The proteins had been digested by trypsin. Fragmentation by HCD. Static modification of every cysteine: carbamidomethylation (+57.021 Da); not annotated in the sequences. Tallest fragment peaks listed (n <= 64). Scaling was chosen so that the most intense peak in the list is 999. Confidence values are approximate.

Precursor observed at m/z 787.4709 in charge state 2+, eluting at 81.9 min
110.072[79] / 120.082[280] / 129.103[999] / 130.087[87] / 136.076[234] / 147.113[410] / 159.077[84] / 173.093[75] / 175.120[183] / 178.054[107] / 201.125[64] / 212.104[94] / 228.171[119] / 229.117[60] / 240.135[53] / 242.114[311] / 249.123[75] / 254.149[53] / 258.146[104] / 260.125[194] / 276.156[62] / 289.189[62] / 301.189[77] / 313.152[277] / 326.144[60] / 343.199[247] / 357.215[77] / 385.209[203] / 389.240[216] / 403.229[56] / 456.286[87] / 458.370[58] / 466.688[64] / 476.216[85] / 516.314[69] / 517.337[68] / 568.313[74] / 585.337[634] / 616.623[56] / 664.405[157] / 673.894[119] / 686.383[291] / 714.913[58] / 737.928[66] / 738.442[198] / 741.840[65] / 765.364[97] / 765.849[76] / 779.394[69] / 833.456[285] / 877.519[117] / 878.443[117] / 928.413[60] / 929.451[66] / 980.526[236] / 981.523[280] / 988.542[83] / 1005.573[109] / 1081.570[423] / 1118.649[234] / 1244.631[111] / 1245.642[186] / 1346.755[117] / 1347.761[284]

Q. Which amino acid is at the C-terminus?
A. Lysine (K)

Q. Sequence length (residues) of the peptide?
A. It contains 13 residues.

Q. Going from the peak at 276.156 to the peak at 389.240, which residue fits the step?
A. The spacing of 113.084 matches leucine or isoleucine (L/I), whose residue mass is 113.084.

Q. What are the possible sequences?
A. VKDILQNVFKLEK
Estimated confidence: very high
Lower-ranked matches: none

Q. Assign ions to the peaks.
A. 129.10 y_1-H2O+ | 147.11 y_1+ | 120.08 imm. F | 343.20 b_3+ | 1118.65 y_9+ | 389.24 y_3+ | 664.41 y_5+ | 673.89 y_11++ | 228.17 b_2+ | 877.52 y_7+ | 1346.76 y_11+ | 1005.57 y_8+ | 258.15 y_2-H2O+ | 130.09 y_1-NH3+ | 456.29 b_4+ | 988.54 y_8-NH3+ | 357.22 int. KDI | 517.34 y_4+ | 737.93 y_12++ | 276.16 y_2+